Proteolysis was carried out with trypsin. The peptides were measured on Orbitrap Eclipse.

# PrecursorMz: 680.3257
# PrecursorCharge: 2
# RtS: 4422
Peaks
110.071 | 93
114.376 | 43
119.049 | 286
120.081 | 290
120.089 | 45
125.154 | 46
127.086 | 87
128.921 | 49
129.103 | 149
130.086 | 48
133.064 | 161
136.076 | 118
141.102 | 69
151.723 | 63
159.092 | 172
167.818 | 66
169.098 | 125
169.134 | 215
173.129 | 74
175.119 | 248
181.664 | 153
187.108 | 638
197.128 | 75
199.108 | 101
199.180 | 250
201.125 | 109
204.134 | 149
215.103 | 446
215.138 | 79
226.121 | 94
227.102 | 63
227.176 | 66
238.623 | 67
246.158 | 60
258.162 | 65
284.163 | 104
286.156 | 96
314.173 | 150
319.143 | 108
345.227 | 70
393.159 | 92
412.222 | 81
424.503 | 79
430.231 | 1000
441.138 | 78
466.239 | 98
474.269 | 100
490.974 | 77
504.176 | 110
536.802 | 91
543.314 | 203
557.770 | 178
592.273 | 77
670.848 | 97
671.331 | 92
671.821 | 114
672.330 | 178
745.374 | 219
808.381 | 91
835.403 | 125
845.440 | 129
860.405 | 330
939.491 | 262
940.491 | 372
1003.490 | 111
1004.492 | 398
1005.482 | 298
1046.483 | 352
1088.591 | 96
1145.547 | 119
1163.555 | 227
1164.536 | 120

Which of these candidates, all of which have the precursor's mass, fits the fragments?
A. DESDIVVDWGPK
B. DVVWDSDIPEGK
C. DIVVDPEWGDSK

B. b and y ions matched to peaks: 0 for A, 9 for B and 1 for C.

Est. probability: 99%
Assigned peaks: 129.103 is y1-H2O | 130.086 is y1-NH3 | 159.092 is imm. W | 187.108 is a2 | 204.134 is y2 | 215.103 is b2 | 314.173 is b3 | 412.222 is y4-H2O | 430.231 is y4 | 504.176 is WDSD internal | 543.314 is y5 | 745.374 is y7 | 860.405 is y8 | 1046.483 is y9 | 1145.547 is y10